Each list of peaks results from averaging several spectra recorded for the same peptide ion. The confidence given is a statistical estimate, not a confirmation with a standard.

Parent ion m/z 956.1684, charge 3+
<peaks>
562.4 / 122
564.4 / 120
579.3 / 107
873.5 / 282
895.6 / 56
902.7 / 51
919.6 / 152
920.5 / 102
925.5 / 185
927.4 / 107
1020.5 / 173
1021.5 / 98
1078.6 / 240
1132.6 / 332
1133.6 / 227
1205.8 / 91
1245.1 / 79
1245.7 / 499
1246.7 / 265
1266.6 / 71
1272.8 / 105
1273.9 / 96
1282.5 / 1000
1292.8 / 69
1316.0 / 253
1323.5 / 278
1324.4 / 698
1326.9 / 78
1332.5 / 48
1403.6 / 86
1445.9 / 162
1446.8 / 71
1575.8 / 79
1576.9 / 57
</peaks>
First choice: [+304.2054]-WLDSINVIAEESQGFFM[+15.9949]QK[+304.2054] [99%]
Modified residues: an iTRAQ 8-plex tag on the N-terminus, oxidation on M17 and an iTRAQ 8-plex tag on K19; Bonds covered: 9 of 18; Protein: Sulfite oxidase (SOX, Q9S850); Species: Arabidopsis thaliana; Residues the ladder does not order: W1-I5, N6-I8, A9-E10, F16-M17, Q18-K19
Marked peaks:
ion	m/z
y(2)-NH3	562.4
y(2)	579.3
y(4)	873.5
b(13)^2+	895.6
b(5)	919.6
b(5) isotope	920.5
y(5)	1020.5
y(5) isotope	1021.5
y(7)	1205.8
b(8)	1245.7
b(8) isotope	1246.7
y(8)	1292.8
b(10)	1445.9
b(10) isotope	1446.8

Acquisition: Species sampled: Arabidopsis thaliana. Ion dissociation was performed by CID. Fragments were measured at unit resolution, so match them within 0.5 m/z.